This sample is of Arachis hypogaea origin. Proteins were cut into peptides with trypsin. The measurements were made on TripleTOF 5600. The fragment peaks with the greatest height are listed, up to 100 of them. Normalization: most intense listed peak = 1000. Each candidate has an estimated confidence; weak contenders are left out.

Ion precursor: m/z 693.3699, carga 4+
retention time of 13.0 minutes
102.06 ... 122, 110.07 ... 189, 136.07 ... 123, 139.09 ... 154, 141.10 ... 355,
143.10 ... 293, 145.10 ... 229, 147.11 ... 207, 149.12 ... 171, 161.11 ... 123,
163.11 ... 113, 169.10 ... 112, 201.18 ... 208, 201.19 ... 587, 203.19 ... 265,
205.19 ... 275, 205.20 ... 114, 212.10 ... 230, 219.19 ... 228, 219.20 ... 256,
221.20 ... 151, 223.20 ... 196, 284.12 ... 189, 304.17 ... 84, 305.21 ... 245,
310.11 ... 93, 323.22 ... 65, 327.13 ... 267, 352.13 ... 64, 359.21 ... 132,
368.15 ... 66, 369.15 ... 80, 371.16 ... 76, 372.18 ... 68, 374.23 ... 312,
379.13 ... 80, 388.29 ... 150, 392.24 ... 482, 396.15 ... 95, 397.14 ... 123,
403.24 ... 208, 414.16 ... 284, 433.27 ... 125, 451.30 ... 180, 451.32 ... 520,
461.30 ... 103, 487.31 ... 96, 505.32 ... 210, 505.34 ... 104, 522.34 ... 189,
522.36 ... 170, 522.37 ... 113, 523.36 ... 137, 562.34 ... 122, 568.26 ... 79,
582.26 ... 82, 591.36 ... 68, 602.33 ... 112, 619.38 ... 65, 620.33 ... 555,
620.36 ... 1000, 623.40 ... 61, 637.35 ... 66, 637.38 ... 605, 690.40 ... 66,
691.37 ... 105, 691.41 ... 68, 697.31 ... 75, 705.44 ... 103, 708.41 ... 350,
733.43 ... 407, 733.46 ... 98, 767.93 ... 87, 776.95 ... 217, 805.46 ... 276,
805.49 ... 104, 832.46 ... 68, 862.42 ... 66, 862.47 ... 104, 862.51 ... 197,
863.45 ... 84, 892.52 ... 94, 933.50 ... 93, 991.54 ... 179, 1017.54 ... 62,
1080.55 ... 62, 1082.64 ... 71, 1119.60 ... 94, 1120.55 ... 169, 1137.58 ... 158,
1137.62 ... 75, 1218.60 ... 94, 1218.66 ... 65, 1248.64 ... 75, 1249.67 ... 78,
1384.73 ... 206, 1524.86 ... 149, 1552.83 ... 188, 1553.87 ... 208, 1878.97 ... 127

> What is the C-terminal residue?
It is lysine (K).

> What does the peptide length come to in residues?
Residue count: 17.

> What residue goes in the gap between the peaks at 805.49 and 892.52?
The separation is 87.03, consistent with serine (S) at residue mass 87.03.

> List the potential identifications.
1. [iTRAQ8plex]-SIDLEEEK[iTRAQ8plex]PNDSPADAK[iTRAQ8plex] (high, 99%)

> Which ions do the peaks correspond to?
451.32 (y1); 522.36 (y2); 637.38 (y3); 708.41 (y4); 805.49 (y5); 403.24 (y5++); 892.52 (y6); 1218.60 (y9); 392.24 (b1); 620.36 (b3); 733.43 (b4); 862.47 (b5); 991.54 (b6); 1120.55 (b7); 776.95 (b8++); 1878.97 (b11); 619.38 (y3-H2O); 690.40 (y4-H2O); 691.41 (y4-NH3); 487.31 (b2-H2O); 767.93 (b8-H2O++); 705.44 (a4); 284.12 (internal-PAD); 327.13 (internal-PND); 371.16 (internal-DSPA); 372.18 (internal-LEE); 414.16 (internal-PNDS)

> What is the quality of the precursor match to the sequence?
The m/z should be 693.3773 in theory, so the error is -10.7 ppm.